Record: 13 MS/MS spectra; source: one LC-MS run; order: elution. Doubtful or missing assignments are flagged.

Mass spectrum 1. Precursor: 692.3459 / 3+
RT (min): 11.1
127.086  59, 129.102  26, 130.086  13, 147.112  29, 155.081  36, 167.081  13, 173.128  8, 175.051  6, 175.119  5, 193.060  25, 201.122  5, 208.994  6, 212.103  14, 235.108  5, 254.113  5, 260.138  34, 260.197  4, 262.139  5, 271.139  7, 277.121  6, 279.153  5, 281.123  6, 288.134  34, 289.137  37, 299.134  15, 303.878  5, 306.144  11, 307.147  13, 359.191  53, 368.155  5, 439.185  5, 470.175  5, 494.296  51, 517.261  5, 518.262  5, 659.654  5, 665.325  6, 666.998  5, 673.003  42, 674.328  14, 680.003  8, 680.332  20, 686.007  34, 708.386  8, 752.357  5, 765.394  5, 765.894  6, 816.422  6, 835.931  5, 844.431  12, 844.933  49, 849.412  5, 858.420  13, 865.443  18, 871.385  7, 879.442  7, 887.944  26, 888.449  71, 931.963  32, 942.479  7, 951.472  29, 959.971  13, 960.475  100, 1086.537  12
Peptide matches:
#1 GPGSSGTDSTRKPASAVGTPDK via the M+2 peak 0.90
Order not shown by the fragments: G1-P2, G6-T7, D8-K12, P13-V17, G18-T19
Ion assignments: y20(2+) M+1 960.475; y18(2+) M+1 888.449; a2 127.086; y3 359.191; y17(2+) M+1 844.933; b2 155.081; parent-17(3+) 686.007; y1 147.112; y1-18 129.102; y18(2+) 887.944; b4 299.134; b3 212.103; y1-17 130.086; y20(2+) 959.971; y17(2+) 844.431; a4 271.139; y18-17(2+) 879.442; y10 942.479; y15(2+) M+1 765.894; b4-18 281.123; y5 M+1 518.262; b5-18 368.155; b19-17(2+) 849.412; y15(2+) 765.394; y5 517.261; y2 262.139

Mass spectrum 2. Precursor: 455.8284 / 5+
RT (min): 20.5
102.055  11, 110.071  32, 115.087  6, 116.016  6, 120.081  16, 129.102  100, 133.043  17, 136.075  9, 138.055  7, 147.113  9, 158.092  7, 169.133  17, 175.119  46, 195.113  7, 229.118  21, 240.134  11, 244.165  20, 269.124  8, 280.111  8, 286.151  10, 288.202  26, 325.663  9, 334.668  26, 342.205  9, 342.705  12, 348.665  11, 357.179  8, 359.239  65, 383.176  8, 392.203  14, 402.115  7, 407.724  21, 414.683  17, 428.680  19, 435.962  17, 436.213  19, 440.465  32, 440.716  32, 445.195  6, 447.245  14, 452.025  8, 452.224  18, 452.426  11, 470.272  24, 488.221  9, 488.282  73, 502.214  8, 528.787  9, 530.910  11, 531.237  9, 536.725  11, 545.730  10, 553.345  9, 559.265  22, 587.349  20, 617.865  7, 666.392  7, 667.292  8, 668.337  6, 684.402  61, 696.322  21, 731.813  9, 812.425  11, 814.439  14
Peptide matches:
#1 ERIC[Carbamidomethyl]HC[Carbamidomethyl]FSKDEKPVEAIR via the M+1 peak 0.99
Order not shown by the fragments: E1-R2, I3-C4
Ion assignments: y4 488.282; y3 359.239; y6 684.402; y1 175.119; imm. H 110.071; y2 288.202; y4-18 470.272; b4 559.265; VE internal 229.118; b5 696.322; y5 587.349; b6(2+) 428.680; parent-17(5+) 452.224; imm. C(cam) 133.043; imm. F 120.081; y6(2+) 342.705; b5(2+) 348.665; parent-17(5+) M+1 452.426; a1 102.055; b8-18(2+) 536.725; b12(3+) 530.910; b8(2+) 545.730; b2 286.151; y9(2+) 528.787; b11(2+) 731.813; b10(2+) 667.292; parent-18(5+) 452.025; b7(2+) 502.214; b2-17 269.124; y1-17 158.092; y6-18 666.392; b10(3+) 445.195

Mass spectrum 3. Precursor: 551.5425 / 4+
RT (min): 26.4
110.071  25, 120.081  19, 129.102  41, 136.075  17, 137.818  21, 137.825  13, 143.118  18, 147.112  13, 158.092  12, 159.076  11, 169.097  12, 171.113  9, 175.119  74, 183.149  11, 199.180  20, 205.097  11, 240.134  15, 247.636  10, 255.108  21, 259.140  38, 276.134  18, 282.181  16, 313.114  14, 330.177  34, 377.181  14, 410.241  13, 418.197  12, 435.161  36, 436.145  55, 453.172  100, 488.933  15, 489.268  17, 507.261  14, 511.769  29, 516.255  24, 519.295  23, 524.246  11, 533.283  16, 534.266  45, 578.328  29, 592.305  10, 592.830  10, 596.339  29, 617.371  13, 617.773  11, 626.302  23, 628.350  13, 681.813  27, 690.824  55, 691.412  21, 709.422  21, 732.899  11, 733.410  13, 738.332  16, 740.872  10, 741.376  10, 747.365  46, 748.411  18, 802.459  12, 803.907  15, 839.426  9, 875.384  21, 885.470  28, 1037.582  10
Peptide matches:
#1 EKGIPALIENDHHMNSIRK via the M+1 peak 0.99
Order not shown by the fragments: E1-I4, N10-D11, N15-R18
Ion assignments: y11(2+) 690.824; y12(2+) 747.365; y1-18 129.102; b6-18 578.328; b6 596.339; y8(2+) 511.769; y7 885.470; y11-18(2+) 681.813; imm. H 110.071; y10(2+) 626.302; b7-18 691.412; b7 709.422; y6 748.411; IPA internal 282.181; b2-18 240.134; y13(2+) 803.907; b4-18 410.241; y1 147.112; y5 617.371; y15(3+) 592.305; y14(2+) 839.426

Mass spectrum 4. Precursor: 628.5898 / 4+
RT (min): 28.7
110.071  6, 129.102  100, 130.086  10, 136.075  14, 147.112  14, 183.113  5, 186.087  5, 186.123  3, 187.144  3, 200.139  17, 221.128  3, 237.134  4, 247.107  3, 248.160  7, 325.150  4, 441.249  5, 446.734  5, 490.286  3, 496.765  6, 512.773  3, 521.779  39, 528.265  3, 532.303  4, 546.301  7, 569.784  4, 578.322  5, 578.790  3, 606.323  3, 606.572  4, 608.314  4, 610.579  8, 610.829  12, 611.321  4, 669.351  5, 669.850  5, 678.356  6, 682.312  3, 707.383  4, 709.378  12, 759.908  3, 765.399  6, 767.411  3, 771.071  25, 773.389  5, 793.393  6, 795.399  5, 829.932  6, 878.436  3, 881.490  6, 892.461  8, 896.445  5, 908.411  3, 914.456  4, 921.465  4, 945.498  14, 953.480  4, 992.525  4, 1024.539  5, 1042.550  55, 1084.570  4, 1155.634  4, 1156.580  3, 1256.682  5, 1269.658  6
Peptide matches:
#1 NVARSLLMERDALKPN[Deamidated]SPLTER 0.30
#2 IDIIPNTQEHTLTLVDTGIGMTK via the M+1 peak 0.05
Another sequence also explains some of the peaks.
Ion assignments for the first candidate: y9 1042.550; y9(2+) 521.779; y10(2+) 578.322; b12-18(2+) 669.850; y8-18 896.445; y9-18 1024.539; y10 1155.634; y8 914.456; y17(2+) 992.525; y9-18(2+) 512.773; b4(2+) 221.128; a2 186.123

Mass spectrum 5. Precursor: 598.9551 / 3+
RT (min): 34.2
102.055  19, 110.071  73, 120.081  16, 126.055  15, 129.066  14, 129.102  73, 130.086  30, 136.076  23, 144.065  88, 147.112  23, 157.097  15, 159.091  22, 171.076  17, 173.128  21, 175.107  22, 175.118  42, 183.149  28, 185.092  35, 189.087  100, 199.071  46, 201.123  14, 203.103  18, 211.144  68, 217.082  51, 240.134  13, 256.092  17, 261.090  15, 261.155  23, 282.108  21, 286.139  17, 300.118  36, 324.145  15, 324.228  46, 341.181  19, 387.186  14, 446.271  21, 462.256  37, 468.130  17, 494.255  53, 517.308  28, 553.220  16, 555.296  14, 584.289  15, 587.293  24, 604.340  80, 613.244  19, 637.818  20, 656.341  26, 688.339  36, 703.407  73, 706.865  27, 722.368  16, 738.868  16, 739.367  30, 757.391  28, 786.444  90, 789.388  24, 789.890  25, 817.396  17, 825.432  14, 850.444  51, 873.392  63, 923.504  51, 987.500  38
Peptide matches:
#1 DTTTTTWHM[Oxidation]VSATVAR via the M+1 peak 0.99
Order not shown by the fragments: D1-T2, T13-A15
Ion assignments: a2 189.087; y8-64 786.444; y6 604.340; y7 703.407; imm. H 110.071; y9(2+) 494.255; y9-64 923.504; y8 850.444; b2 217.082; b2-18 199.071; y1 175.118; y9 987.500; y9-64(2+) 462.256; y12(2+) 688.339; b3-18 300.118; TT-18 internal 185.092; y13(2+) M+1 739.367; y5 517.308; y14-64(2+) 757.391; y13-64(2+) 706.865; y12-64(2+) 656.341; y14(2+) M+1 789.890; y10(2+) 587.293; y14(2+) 789.388; imm. W 159.091; TT-28 internal 175.107; y4 446.271; TV-28 internal 173.128; y11(2+) 637.818; TT internal 203.103; y13(2+) 738.868; WH internal 324.145; y10-64(2+) 555.296; TV internal 201.123

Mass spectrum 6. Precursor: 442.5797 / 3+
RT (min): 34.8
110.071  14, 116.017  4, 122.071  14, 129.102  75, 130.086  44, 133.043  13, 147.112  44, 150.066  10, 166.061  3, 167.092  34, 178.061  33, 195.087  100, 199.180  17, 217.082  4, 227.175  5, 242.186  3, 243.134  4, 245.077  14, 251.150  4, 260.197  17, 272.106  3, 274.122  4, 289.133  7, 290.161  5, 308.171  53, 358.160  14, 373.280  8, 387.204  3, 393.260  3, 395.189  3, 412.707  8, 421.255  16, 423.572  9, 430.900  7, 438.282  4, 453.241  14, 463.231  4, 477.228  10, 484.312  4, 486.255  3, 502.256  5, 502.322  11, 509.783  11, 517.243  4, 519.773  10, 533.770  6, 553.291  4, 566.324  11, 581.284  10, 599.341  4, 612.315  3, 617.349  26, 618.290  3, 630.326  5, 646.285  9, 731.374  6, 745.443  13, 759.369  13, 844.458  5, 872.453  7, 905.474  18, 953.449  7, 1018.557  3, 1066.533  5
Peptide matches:
#1 GHLLC[Carbamidomethyl]KDELLK 0.99
Precursor mass error: -0.0 ppm | Order not shown by the fragments: none
Ion assignments: b2 195.087; y1-18 129.102; b3 308.171; y1-17 130.086; y1 147.112; a2 167.092; y5 617.349; y7 905.474; y2 260.197; LL-28 internal 199.180; b4 421.255; DEL internal 358.160; DE internal 245.077; imm. H 110.071; y7(2+) 453.241; y6 745.443; imm. C(cam) 133.043; y9(2+) 566.324; y8(2+) 509.783; y4 502.322; b8(2+) 477.228; b5 581.284; y10(3+) 423.572; b7(2+) 412.707; y3 373.280; b8 953.449; C[Carbamidomethyl]K internal 289.133; b9(2+) 533.770; LL internal 227.175; b3-18 290.161; b9 1066.533; HL internal 251.150; y5-18 599.341; EL internal 243.134; LC[Carbamidomethyl] internal 274.122; y4-18 484.312; a5 553.291; DE-28 internal 217.082; LC[Carbamidomethyl]KD internal 517.243; KDEL internal 486.255; y2-18 242.186; y8 1018.557; a4 393.260; LLC[Carbamidomethyl] internal 387.204

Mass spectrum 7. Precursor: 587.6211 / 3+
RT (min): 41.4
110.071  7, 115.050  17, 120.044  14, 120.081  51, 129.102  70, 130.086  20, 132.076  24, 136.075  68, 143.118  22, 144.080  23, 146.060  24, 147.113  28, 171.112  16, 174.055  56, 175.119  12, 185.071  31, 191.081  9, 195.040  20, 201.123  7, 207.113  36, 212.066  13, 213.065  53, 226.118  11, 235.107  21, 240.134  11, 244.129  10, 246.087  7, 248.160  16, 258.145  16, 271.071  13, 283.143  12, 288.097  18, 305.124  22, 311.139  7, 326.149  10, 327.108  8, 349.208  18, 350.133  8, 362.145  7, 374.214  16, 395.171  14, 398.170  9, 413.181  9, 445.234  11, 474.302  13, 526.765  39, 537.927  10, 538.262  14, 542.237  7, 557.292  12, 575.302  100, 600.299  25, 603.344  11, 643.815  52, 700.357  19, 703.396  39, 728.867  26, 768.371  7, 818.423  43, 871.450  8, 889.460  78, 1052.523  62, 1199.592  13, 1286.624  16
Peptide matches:
#1 NW[Trp->Kynurenin]GLSFYADKPETTK 0.90
Precursor mass error: -0.1 ppm | Order not shown by the fragments: N1-W2, P11-E12
Ion assignments: y5 575.302; y8 889.460; y1-18 129.102; imm. Y 136.075; y9 1052.523; y11(2+) 643.815; imm. F 120.081; y7 818.423; y9(2+) 526.765; y6 703.396; SF-28 internal 207.113; y1 147.113; y13(2+) 728.867; y10(2+) 600.299; GL-28 internal 143.118; b2 305.124; SF internal 235.107; y1-17 130.086; y12(2+) 700.357; b2-17 288.097; y3 349.208; y11 1286.624; GLS internal 258.145; GL internal 171.112; y2 248.160; y10 1199.592; y5-18 557.292; FY-28 internal 283.143; y8(2+) 445.234; GLS-18 internal 240.134; DK internal 244.129; SFY internal 398.170; y8-18 871.450; YAD internal 350.133; b3 362.145; FY internal 311.139; LS internal 201.123

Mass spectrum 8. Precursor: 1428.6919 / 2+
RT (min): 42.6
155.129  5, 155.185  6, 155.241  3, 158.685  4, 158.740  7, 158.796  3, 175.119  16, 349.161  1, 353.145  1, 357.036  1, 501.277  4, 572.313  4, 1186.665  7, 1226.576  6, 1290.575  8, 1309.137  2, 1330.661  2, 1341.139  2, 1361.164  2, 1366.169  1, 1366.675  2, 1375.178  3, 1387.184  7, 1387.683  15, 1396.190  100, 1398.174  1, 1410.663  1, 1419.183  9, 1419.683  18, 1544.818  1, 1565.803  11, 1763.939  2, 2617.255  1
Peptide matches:
#1 KRSEAPPHIFSISDNAYQYM[Oxidation]LTDR via the M+1 peak 0.60
Ion assignments: parent-64(2+) 1396.190; parent-17(2+) 1419.683; y1 175.119; b14 1565.803; parent-18(2+) 1419.183; y10 1290.575; y10-64 1226.576; b5 572.313; b4 501.277; b23(2+) 1341.139; b23-64 2617.255

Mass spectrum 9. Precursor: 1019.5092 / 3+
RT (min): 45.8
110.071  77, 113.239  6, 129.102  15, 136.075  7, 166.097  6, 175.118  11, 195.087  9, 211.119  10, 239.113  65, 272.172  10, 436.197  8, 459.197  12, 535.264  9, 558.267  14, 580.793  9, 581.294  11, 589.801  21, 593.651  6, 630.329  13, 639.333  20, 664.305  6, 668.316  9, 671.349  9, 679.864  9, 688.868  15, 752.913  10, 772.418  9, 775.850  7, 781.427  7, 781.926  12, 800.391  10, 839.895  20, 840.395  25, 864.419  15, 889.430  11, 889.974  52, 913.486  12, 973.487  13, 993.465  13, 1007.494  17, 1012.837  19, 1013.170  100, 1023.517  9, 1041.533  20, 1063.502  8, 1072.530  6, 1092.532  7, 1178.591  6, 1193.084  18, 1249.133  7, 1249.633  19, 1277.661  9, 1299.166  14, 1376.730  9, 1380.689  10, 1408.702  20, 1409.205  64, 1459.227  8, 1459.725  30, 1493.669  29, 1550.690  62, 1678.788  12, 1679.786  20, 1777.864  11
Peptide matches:
#1 HTGYVIELQHVVKGPSGC[Carbamidomethyl]VESLEVTC[Carbamidomethyl]R via the M+2 peak 0.99
Order not shown by the fragments: G3-Y4, L8-Q9, P15-C18, S21-L22, T25-C26
Ion assignments: parent-17(3+) 1013.170; imm. H 110.071; b2 239.113; y25(2+) M+1 1409.205; y14 1550.690; y26(2+) M+1 1459.725; y13 1493.669; y15(2+) M+1 840.395; b10(2+) 589.801; b9 1041.533; y25(2+) 1408.702; b11(2+) 639.333; y15(2+) 839.895; y15 M+1 1679.786; parent-18(3+) 1012.837; y22(2+) M+1 1249.633; y18(2+) 1007.494; b12(2+) 688.868; y7 864.419; b5 558.267; b11-18(2+) 630.329; b18-17(2+) 973.487; y8 993.465; y15 1678.788; b4 459.197; b14(2+) M+1 781.926; b10-18(2+) M+1 581.294; y16(2+) 889.430; y1 175.118; y16 1777.864; a2 211.119; b13(2+) 752.913; b7 800.391; b12-18(2+) 679.864; b12 1376.730; y4 535.264; b11 1277.661; b10-18(2+) 580.793; b14-18(2+) 772.418; b9-18 1023.517; b6 671.349; y3 436.197; y26(2+) 1459.227; b14(2+) 781.427; y9 1092.532; imm. Y 136.075; y14(2+) 775.850; y22(2+) 1249.133; y5 664.305; b10 1178.591

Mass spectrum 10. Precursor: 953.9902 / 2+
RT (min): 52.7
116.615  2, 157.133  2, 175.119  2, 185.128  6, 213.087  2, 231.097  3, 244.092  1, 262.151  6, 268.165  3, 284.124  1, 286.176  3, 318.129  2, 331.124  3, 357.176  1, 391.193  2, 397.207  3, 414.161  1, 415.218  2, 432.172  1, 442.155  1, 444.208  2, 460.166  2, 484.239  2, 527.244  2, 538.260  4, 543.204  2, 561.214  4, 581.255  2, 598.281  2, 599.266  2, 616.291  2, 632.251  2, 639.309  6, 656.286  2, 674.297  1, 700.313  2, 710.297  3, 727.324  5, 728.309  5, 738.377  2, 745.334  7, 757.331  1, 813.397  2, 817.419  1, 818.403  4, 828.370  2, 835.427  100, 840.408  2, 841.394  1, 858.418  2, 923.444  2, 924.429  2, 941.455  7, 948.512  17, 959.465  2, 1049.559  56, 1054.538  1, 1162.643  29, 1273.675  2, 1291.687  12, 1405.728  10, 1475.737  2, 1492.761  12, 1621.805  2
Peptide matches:
#1 LATQ[Deamidated]SNEITIPVTFESR 0.99
Precursor mass error: -1.3 ppm | Order not shown by the fragments: L1-A2
Ion assignments: y7 835.427; y9 1049.559; y10 1162.643; y8 948.512; y11 1291.687; y13 1492.761; y12 1405.728; b7 745.334; b9-18 941.455; y2 262.151; y5 639.309; b2 185.128; b7-18 727.324; b7-17 728.309; y7-17 818.403; y4 538.260; b3 286.176; Q[Deamidated]SN internal 331.124; b3-18 268.165; b4-18 397.207; TQ[Deamidated] internal 231.097; y3 391.193; y1 175.119; b8-18 840.408; a2 157.133; b6-17 599.266; y14 1621.805; SNEI internal 444.208; b6-18 598.281; b8 858.418; Q[Deamidated]SNE internal 460.166; TQ[Deamidated]S internal 318.129; b5-18 484.239; y6 738.377; b9 959.465; y11-18 1273.675; b6 616.291; y13-17 1475.737; b4 415.218; TQ[Deamidated]-18 internal 213.087; b10-18 1054.538; NEI internal 357.176; NE internal 244.092; y7-18 817.419; TQ[Deamidated]SN internal 432.172; b8-17 841.394

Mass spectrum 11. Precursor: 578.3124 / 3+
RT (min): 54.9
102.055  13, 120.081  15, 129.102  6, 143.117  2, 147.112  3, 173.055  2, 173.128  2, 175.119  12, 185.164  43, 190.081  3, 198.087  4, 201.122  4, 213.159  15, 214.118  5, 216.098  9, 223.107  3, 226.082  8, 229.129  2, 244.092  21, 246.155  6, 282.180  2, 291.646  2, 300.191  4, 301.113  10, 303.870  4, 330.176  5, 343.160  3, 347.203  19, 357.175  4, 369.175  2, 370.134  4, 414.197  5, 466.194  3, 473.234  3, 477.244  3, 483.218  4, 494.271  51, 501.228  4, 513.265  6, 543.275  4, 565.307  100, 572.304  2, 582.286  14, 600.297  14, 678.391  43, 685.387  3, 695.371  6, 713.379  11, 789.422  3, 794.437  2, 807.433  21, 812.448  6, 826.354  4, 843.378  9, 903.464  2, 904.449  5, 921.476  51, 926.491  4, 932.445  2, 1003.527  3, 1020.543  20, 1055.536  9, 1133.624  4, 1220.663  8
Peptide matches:
#1 VIGN[Deamidated]QSLVNELAFTAR 0.70
#2 VIGNQ[Deamidated]SLVNELAFTAR 0.30
These differ only in where the modification sits.
Ion assignments for the first candidate: y5 565.307; y8 921.476; y4 494.271; a2 185.164; y6 678.391; N[Deamidated]Q internal 244.092; y7 807.433; y9 1020.543; y3 347.203; imm. F 120.081; b2 213.159; b6-18 582.286; b6 600.297; imm. E 102.055; y1 175.119; b7 713.379; GN[Deamidated]Q internal 301.113; b10 1055.536; QS internal 216.098; y11 1220.663; y2 246.155; b5 513.265; b7-18 695.371; b8 812.448; VN internal 214.118; IGN[Deamidated]Q internal 414.197; y8-17 904.449; y3-17 330.176; QS-18 internal 198.087; SL internal 201.122; b9 926.491; SLV internal 300.191; y10 1133.624; NEL internal 357.175; a7 685.387; VNE internal 343.160; y7-18 789.422; y4-17 477.244; y9-17 1003.527; y2-17 229.129; SL-28 internal 173.128; parent-18(3+) 572.304; y8-18 903.464; b8-18 794.437; SLV-18 internal 282.180; GN[Deamidated] internal 173.055

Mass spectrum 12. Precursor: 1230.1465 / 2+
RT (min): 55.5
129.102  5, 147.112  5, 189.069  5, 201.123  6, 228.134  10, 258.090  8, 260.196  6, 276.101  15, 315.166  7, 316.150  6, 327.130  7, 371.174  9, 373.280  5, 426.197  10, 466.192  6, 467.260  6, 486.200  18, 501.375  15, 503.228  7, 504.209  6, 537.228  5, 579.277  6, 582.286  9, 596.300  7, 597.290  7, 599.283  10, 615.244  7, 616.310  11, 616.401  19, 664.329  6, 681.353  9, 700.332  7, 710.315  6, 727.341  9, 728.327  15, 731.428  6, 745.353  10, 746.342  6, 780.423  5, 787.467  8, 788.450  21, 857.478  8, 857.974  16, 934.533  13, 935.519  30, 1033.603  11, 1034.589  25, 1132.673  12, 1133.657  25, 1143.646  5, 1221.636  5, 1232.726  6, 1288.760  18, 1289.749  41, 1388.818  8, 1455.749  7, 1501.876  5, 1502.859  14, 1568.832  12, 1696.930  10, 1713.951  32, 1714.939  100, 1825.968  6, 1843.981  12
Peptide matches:
#1 GMSLNLEPDNVGVVVFGN[Deamidated]DKLIK 0.99
Precursor mass error: +0.3 ppm | Order not shown by the fragments: G1-M2, L4-N5, P8-D9
Ion assignments: y16 1714.939; y12 1289.749; y8 935.519; y10 1133.657; y9 1034.589; y7 788.450; y5 616.401; b5-17 486.200; y16(2+) 857.974; b3 276.101; b7-17 728.327; y4 501.375; y14 1502.859; y17 1843.981; b6 616.310; b7 745.353; y16-18 1696.930; LN internal 228.134; PDNV internal 426.197; b6-17 599.283; b4-18 371.174; PDNVGV internal 582.286; b7-18 727.341; b3-18 258.090; y13 1388.818; SLN internal 315.166; PDN internal 327.130; b5 503.228; SL internal 201.123; y17-18 1825.968; y6 731.428; y2 260.196; y11 1232.726; b2 189.069; y1-18 129.102; y3 373.280; parent-17(2+) 1221.636; y1 147.112

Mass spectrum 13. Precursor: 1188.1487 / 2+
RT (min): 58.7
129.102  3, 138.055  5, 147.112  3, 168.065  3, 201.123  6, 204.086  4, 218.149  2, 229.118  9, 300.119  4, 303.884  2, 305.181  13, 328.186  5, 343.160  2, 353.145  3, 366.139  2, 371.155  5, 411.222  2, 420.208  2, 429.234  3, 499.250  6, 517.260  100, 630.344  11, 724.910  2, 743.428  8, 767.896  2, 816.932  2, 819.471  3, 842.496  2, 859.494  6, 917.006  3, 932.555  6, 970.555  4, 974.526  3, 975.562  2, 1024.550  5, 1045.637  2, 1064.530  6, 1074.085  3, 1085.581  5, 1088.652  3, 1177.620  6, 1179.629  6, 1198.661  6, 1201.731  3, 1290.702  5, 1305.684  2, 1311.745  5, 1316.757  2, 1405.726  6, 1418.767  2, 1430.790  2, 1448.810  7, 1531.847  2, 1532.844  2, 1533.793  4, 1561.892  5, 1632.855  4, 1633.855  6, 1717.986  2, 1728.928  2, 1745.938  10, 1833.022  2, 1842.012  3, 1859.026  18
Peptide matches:
#1 DIVTNN[Deamidated]GVIHLIDQVLIPDSAK 0.99
Precursor mass error: +3.6 ppm | Order not shown by the fragments: D1-I2, G7-V8
Ion assignments: y5 517.260; b17 1859.026; y3 305.181; y6 630.344; b16 1745.938; b2 229.118; y7 743.428; y13 1448.810; y16(2+) 859.494; b11 1177.620; b13 1405.726; b10 1064.530; y11 1198.661; y5-18 499.250; a2 201.123; b15 M+1 1633.855; parent-17(2+) 1179.629; b12 1290.702; y14 1561.892; PDSA internal 371.155; y12 1311.745; b3 328.186; y10 1085.581; y19(2+) 1024.550; y9 970.555; b15 1632.855; b14 1533.793; PDS internal 300.119; b17-17 1842.012; y20(2+) 1074.085; y1 147.112; y1-18 129.102; b4 429.234; y17(2+) 917.006; y17 1833.022; y16 1717.986; y8 842.496; y4 420.208; b15(2+) 816.932; y2 218.149; y13(2+) 724.910; b4-18 411.222; DQV internal 343.160; y13-18 1430.790

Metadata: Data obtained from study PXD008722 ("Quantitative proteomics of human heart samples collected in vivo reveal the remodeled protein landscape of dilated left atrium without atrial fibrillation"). In terms of species, the sample is from Homo sapiens. Recorded for this sample: material: right atrium biopsy; clinical group: mitral valve regurgitation; fraction: 3. The enzyme used for digestion was trypsin. How were the spectra acquired? On Q Exactive, using HCD.